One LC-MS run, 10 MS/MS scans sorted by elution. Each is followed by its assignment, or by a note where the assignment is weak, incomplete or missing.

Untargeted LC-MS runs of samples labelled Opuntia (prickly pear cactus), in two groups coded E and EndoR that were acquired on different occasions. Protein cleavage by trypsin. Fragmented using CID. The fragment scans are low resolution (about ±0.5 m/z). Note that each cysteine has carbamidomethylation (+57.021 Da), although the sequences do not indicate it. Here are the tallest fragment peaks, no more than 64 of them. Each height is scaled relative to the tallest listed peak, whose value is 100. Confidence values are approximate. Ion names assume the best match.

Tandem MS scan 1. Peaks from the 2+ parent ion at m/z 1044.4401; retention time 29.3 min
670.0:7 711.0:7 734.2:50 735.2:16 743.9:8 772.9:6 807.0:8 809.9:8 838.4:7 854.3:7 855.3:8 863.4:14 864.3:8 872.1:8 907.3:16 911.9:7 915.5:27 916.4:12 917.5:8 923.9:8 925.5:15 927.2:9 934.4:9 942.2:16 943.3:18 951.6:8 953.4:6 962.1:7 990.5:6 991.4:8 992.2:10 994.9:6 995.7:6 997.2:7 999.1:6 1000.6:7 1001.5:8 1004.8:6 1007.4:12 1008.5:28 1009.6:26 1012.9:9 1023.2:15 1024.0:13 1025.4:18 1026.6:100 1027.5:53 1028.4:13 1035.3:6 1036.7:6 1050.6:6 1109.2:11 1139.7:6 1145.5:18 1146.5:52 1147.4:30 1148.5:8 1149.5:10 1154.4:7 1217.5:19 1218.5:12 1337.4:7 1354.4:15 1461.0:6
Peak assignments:
734.2 → y6
735.2 → y6 13C
854.3 → b8-NH3
863.4 → y7
864.3 → y7 13C
934.4 → y8
942.2 → b9
1146.5 → y10
1147.4 → y10 13C
1154.4 → b11
1217.5 → y11
1218.5 → y11 13C
1337.4 → b13-NH3
1354.4 → b13
Rank 1: SPAEENNEAPN(deam)AEPMETEK - 0.75; alternatively SPAEEN(deam)NEAPNAEPMETEK - 0.05; alternatively SPAEENN(deam)EAPNAEPMETEK - 0.05
Positional isomers that this scan does not fully resolve.
Precursor neutral mass: 2086.866 Da

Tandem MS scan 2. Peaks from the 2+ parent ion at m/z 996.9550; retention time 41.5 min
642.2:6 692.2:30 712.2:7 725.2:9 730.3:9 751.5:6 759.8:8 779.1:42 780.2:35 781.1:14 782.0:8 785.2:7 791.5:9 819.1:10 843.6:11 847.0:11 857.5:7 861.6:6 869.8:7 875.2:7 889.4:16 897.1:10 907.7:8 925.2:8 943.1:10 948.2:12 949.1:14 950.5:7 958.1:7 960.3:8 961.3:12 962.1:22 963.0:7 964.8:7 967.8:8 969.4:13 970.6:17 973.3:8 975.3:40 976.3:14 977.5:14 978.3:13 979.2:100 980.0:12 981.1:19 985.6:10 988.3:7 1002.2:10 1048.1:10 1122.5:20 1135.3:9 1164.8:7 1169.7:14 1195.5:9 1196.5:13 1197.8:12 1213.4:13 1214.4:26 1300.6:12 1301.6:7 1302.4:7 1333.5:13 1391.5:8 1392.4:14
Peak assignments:
642.2 → b7-NH3
692.2 → y5
759.8 → y13++
779.1 → y6
847.0 → y15++
975.3 → y8
976.3 → y8 13C
1135.3 → y9
1195.5 → b12-H2O
1196.5 → b12-NH3
1213.4 → b12
1300.6 → b13
1301.6 → b13 13C
1333.5 → y11
Rank 1: SVISSQGPTCPVSPCMER via the M+1 peak - 0.90
Chemical formula: C80H134N24O29S3
Theoretical neutral mass: 1990.8911 Da
Bond coverage: 7 of 17
Precursor neutral mass: 1991.895 Da (M+1 peak)

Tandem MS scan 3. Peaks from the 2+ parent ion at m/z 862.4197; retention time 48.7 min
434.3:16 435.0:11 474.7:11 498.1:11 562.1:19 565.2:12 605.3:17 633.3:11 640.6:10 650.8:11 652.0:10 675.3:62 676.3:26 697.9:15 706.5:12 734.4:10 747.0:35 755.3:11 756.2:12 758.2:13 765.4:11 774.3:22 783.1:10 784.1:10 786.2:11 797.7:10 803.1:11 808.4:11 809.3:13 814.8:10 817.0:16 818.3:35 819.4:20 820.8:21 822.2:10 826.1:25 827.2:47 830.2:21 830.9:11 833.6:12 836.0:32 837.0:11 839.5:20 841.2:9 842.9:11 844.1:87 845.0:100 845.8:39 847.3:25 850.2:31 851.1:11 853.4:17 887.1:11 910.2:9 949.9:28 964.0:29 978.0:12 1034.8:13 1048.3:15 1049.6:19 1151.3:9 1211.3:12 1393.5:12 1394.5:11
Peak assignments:
434.3 → y4
562.1 → y5
675.3 → y6
676.3 → y6 13C
747.0 → y13++
774.3 → y7
818.3 → b7-H2O
819.4 → b7-H2O 13C
836.0 → b7
837.0 → b7 13C
1048.3 → b9
1393.5 → y12
1394.5 → y12 13C
Rank 1: VMVEDDM(ox)LVIQGETK via the M+1 peak - 0.99
Chemical formula: C72H123N17O27S2
Theoretical neutral mass: 1721.8216 Da
Bond coverage: 7 of 14
Precursor neutral mass: 1722.825 Da (M+1 peak)

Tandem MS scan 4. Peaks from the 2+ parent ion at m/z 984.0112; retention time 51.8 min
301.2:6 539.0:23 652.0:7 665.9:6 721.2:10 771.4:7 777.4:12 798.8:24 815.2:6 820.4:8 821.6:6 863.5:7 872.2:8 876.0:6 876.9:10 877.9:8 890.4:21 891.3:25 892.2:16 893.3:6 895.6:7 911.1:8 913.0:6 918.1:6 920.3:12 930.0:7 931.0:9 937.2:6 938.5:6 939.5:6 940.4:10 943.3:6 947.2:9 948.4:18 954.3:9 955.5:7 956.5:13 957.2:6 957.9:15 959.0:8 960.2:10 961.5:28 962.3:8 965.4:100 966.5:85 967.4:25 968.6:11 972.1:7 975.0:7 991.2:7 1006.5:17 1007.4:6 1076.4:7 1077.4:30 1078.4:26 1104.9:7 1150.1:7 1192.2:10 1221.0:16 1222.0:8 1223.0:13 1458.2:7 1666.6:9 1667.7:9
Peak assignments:
301.2 → y3
539.0 → b10++ or y11++
777.4 → b7
820.4 → y8
872.2 → b8-H2O
890.4 → b8
891.3 → y9
892.2 → y9 13C
943.3 → b9-H2O
961.5 → b9
962.3 → b9 13C
975.0 → parent-H2O++
1006.5 → y10
1007.4 → y10 13C
1076.4 → b10
1077.4 → y11
1078.4 → y11 13C
1666.6 → b16
1667.7 → b16 13C
Rank 1: GKYADELIAN(deam)AAYIATPGK - 0.95
Chemical formula: C89H139N21O29
Theoretical neutral mass: 1966.0048 Da
Error: +1.6 ppm
Bond coverage: 6 of 18
Precursor neutral mass: 1966.008 Da

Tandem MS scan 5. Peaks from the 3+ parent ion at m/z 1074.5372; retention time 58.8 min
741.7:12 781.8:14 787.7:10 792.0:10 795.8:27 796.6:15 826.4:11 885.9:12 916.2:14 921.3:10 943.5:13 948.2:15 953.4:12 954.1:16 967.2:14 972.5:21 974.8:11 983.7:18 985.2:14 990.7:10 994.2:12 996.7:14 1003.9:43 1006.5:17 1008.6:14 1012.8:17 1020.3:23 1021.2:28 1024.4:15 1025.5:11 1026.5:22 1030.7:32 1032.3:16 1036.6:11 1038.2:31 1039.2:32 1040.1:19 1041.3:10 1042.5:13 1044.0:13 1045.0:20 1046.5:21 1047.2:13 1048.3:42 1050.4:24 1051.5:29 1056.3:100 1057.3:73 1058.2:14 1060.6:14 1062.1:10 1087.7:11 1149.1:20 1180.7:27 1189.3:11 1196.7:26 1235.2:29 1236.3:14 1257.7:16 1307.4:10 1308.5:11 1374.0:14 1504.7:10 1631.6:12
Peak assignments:
795.8 → y14++
826.4 → b7-H2O
943.5 → b18++
972.5 → y8
1030.7 → y19++
1046.5 → b9
1087.7 → y20++
Rank 1: VIYVMTHDSIGLGEDGPTHQPIEHLASFR via the M+2 peak - 0.30; alternatively VIYVMTHDSIGLGEDGPTHQPIEHIASFR via the M+2 peak - 0.10
The sequence fits with Ile and with Leu.
Precursor neutral mass: 3220.590 Da (M+2 peak)

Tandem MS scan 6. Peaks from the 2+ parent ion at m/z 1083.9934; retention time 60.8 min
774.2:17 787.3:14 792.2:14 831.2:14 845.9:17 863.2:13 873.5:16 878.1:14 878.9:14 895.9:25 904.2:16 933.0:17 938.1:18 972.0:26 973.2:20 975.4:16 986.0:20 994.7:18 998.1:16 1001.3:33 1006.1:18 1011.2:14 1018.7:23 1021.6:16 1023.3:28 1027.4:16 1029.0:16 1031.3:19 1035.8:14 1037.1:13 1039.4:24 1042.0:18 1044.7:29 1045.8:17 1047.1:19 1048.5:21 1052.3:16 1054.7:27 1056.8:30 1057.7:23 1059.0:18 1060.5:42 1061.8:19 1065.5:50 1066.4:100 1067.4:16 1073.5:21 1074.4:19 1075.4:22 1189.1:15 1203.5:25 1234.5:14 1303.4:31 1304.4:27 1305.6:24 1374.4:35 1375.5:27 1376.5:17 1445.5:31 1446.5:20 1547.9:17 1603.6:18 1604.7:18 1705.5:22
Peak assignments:
774.2 → b8-H2O
792.2 → b8
863.2 → b9
1073.5 → y9
1303.4 → y11
1304.4 → y11 13C
1374.4 → y12
1375.5 → y12 13C
1445.5 → y13
1446.5 → y13 13C
1603.6 → y15
1604.7 → y15 13C
Rank 1: LCGMTGTAATESAEFESIYK via the M+1 peak - 0.65
Precursor neutral mass: 2165.972 Da (M+1 peak)

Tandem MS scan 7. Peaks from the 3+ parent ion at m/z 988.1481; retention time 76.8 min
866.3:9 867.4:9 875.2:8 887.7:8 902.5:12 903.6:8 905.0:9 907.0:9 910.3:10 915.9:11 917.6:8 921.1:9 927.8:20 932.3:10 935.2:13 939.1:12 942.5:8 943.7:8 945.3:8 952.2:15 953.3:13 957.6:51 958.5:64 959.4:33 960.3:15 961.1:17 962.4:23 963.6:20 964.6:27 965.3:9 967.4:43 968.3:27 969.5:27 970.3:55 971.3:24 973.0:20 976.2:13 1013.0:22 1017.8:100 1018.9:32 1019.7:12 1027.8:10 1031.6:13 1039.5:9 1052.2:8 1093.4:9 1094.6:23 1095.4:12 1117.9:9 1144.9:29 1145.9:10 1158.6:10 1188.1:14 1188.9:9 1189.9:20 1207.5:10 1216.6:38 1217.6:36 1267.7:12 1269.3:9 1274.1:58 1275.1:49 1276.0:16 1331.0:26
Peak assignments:
1158.6 → b11
1188.1 → y21++
1216.6 → y11
1217.6 → y11 13C
1274.1 → y23++
Rank 1: LGMIDGSTYGYVMELDGVNLVKDENTK via the M+1 peak - 0.70
Precursor neutral mass: 2961.422 Da (M+1 peak)

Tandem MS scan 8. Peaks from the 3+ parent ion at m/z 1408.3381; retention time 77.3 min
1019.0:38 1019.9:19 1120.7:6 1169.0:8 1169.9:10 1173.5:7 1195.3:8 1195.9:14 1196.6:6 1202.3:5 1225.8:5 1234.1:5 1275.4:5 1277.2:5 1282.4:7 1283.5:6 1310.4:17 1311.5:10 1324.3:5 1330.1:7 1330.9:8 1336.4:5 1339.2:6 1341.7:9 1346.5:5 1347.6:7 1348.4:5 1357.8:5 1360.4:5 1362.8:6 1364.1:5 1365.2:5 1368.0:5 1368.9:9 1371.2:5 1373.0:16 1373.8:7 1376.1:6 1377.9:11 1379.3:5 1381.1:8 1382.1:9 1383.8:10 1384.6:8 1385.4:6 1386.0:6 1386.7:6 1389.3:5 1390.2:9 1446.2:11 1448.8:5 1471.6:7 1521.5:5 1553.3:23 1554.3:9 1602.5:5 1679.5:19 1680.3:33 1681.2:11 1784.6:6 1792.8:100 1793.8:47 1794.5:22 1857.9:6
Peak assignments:
1019.0 → y17++
1169.0 → y20++
1173.5 → y10-NH3
1195.9 → y32+++
1330.9 → y35+++ or y23-NH3++
1339.2 → y23++
1446.2 → y25++
1553.3 → y27++
1680.3 → y30++
1792.8 → y32++
Rank 1: MTFEEPEPGVTIVN(deam)LVQSNVPEEDRYGNETVVENTER via the M+1 peak - 0.60; alternatively MTFEEPEPGVTIVNLVQSNVPEEDRYGNETVVENTER via the M+2 peak - 0.15
The extra dalton could be deamidation or an isotope peak.
Precursor neutral mass: 4221.992 Da (M+1 peak)

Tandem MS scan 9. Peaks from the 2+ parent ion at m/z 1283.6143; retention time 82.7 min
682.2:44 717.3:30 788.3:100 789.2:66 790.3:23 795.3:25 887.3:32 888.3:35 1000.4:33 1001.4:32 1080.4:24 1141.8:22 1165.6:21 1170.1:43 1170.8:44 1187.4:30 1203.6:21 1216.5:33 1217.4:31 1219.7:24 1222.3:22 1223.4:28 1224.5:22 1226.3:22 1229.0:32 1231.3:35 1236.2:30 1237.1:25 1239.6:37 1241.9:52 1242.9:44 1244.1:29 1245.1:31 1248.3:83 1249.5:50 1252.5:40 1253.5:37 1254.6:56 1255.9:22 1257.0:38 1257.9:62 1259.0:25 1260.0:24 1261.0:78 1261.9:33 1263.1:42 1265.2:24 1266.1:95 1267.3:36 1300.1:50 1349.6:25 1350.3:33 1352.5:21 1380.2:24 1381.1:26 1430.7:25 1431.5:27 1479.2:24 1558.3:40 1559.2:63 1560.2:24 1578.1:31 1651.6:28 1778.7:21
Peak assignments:
717.3 → y5
788.3 → y6
789.2 → y6 13C
887.3 → y7
1000.4 → y8
1141.8 → y19++
1170.1 → y20++
1216.5 → b12
1217.4 → b12 13C
1349.6 → y10
Rank 1: LIGWGTTADGEDYWLVANQWNR via the M+1 peak - 0.75
Precursor neutral mass: 2565.214 Da (M+1 peak)

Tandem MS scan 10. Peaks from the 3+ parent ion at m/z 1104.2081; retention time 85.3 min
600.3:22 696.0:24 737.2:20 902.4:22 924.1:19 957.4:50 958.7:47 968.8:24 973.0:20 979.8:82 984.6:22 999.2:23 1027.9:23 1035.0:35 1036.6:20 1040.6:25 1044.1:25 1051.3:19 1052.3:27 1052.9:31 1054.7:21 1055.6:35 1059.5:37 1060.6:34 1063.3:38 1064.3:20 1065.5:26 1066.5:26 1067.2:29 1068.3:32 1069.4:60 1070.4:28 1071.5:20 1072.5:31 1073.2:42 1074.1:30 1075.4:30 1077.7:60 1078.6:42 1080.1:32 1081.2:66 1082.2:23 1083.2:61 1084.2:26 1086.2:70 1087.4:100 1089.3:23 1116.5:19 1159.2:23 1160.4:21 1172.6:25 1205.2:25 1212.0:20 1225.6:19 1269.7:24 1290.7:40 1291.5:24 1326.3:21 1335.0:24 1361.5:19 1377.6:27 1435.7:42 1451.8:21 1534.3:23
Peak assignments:
600.3 → y6
737.2 → y7
902.4 → b17++
968.8 → y18++
1172.6 → b11-H2O
1290.7 → y24++
1435.7 → y13
Rank 1: DKATSNICTAQALLANMAAMYAVYHGPEGLK via the M+1 peak - 0.90
Chemical formula: C143H229N39O45S3
Theoretical neutral mass: 3308.5992 Da
Bond coverage: 6 of 30
Precursor neutral mass: 3309.602 Da (M+1 peak)